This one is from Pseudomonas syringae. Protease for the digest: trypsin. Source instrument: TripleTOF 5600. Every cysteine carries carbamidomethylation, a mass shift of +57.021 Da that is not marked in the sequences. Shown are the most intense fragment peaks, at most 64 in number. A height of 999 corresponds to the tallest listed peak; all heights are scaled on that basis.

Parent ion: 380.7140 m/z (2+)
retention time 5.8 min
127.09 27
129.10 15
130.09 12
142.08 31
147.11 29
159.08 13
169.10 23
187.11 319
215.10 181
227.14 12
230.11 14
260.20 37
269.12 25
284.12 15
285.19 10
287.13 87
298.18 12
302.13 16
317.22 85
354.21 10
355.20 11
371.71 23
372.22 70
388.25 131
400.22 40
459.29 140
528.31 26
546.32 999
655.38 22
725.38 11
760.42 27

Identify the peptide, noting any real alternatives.
DVSAAGLK - near certain, 99%

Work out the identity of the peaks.
129.10 [y(1)-18]; 130.09 [y(1)-17]; 147.11 [y(1)]; 159.08 [internal-SA]; 187.11 [a(2)]; 215.10 [b(2)]; 230.11 [internal-SAA]; 260.20 [y(2)]; 284.12 [b(3)-18]; 287.13 [internal-SAAG]; 302.13 [b(3)]; 317.22 [y(3)]; 371.71 [parent-18(2+)]; 388.25 [y(4)]; 459.29 [y(5)]; 528.31 [y(6)-18]; 546.32 [y(6)]; 760.42 [parent]

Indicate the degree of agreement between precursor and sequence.
m/z (calc) = 380.7136; error = +1.0 ppm.

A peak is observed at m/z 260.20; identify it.
It is y(2) at m/z 260.20: the last 2 residues (LK), charge 1+.